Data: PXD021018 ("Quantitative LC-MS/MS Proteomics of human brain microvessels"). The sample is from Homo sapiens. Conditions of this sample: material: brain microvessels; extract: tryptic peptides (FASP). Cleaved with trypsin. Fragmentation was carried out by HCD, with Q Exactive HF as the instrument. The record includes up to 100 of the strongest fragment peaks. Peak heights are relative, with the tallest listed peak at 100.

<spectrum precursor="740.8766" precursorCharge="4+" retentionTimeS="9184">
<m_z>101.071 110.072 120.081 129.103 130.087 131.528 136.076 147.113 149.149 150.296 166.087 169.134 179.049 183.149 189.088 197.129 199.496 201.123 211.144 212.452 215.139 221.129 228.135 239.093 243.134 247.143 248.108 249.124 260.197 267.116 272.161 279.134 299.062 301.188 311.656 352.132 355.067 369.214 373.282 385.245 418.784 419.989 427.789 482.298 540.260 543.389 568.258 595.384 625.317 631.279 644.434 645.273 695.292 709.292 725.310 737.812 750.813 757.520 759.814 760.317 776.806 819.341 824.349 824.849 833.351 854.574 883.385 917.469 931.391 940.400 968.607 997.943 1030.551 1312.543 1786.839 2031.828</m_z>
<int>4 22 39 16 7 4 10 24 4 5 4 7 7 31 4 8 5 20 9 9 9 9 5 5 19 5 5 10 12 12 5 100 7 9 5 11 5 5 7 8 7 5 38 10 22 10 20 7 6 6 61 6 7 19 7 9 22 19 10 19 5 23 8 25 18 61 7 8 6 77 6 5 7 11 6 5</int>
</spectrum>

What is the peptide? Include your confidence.
1) IEGMHPNQEDHETFVDINPLTGIILK - 0.99

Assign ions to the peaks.
147.113 (y1 +K) | 260.197 (y2 +L) | 373.282 (y3 +I) | 543.389 (y5 +GI) | 644.434 (y6 +T) | 757.520 (y7 +L) | 854.574 (y8 +P) | 427.789 (y8²⁺) | 968.607 (y9 +N) | 243.134 (b2 +IE) | 568.258 (b5 +GMH) | 709.292 (b12²⁺) | 759.814 (b13²⁺ +T) | 833.351 (b14²⁺ +F) | 940.400 (b16²⁺ +VD) | 129.103 (y1-H2O) | 130.087 (y1-NH3) | 418.784 (y8-H2O²⁺) | 750.813 (b13-H2O²⁺) | 824.349 (b14-H2O²⁺) | 931.391 (b16-H2O²⁺) | 215.139 (a2) | 272.161 (a3) | 540.260 (a5) | 183.149 (int(PL-CO)) | 211.144 (int(PL)) | 221.129 (int(TF-CO)) | 228.135 (int(IN)) | 247.143 (int(FV)) | 249.124 (int(TF)) | 369.214 (int(PLTG)) | 385.245 (int(LTGI)) | 482.298 (int(PLTGI)) | 595.384 (int(PLTGII)) | 101.071 (imm(Q)) | 110.072 (imm(H)) | 120.081 (imm(F))

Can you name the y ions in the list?
y1, y2, y3, y5, y6, y7, y8 and y9.